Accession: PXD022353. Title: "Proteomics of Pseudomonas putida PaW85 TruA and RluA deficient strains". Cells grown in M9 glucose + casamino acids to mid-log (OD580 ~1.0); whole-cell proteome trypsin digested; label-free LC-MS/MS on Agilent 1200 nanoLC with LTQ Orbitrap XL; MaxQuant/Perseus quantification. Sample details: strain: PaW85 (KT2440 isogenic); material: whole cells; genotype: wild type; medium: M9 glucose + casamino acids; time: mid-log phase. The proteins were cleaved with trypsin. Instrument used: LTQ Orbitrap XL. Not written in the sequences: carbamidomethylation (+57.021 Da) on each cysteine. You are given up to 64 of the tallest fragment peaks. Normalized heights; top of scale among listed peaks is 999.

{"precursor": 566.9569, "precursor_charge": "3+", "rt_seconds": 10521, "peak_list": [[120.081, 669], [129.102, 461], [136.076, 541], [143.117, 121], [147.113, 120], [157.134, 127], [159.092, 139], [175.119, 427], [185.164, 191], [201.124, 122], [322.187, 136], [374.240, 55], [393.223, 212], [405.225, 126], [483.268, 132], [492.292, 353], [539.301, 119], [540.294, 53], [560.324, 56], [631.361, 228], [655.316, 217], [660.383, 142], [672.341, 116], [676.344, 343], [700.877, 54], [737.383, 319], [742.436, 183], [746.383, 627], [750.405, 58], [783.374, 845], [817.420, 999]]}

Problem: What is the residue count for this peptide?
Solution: 15 residues in total.

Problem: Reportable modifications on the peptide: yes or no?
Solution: None to report.

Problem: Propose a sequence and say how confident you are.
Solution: ALHAFDQVADAWNLK, 0.99

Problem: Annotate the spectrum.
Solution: 817.420: y7, 783.374: b7, 120.081: Imm-F, 746.383: y6, 129.102: y1-H2O, 631.361: y5, 655.316: b6, 393.223: b4, 159.092: Imm-W, 322.187: b3, 157.134: a2, 147.113: y1, 560.324: y4, 374.240: y3, 540.294: b5

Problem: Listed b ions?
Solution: b3, b4, b5, b6 and b7.

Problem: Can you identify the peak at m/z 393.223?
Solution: Ion b4 is the peak at m/z 393.223: the first 4 residues (ALHA), charge 1+.

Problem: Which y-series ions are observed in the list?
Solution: y1, y3, y4, y5, y6 and y7.

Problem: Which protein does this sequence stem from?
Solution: Exopolyphosphatase (ppx, Q88CG5), residues 340 to 354.